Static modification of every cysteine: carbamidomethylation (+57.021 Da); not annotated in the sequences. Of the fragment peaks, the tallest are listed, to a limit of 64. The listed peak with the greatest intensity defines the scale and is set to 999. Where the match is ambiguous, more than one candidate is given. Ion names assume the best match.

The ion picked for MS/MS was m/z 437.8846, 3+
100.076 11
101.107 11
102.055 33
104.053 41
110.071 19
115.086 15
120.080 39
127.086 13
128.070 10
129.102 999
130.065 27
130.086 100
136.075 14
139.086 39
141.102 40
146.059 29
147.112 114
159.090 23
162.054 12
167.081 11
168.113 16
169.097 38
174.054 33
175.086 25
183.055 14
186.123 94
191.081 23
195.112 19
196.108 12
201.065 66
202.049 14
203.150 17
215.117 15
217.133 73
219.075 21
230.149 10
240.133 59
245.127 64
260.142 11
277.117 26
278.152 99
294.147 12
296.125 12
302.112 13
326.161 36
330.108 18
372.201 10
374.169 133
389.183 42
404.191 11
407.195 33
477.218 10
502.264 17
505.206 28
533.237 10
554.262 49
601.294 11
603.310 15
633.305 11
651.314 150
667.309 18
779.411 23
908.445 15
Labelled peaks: 147.112 = y1+, 278.152 = y2+, 407.195 = y3+, 554.262 = y4+, 651.314 = y5+, 326.161 = y5++, 779.411 = y6+, 908.445 = y7+, 186.123 = b2+, 404.191 = b3+, 533.237 = b4+, 129.102 = y1-H2O+, 130.086 = y1-NH3+, 260.142 = y2-H2O+, 389.183 = y3-H2O+, 633.305 = y5-H2O+, 168.113 = b2-H2O+, 169.097 = b2-NH3+, 374.169 = internal-PFE, 502.264 = internal-EKPF, 505.206 = internal-PFEM, 101.107 = imm(K), 102.055 = imm(E), 104.053 = imm(M), 120.080 = imm(F), 159.090 = imm(W)
Candidate sequences:
1) GKW(diox)EKPFEMK - highly likely
Theoretical neutral mass: 1310.6329 Da | Precursor error: -0.7 ppm | Explained intensity: 72% | Bonds covered: 8 of 9 | From protein: Alpha-1-antiproteinase (SERPINA1, P34955) | Location: 214-223 | Species: Bos taurus | Order not fixed by the main ion series: G1-K2

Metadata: Species listed for the study: Aedes aegypti and Dengue virus. The proteins were cleaved with trypsin.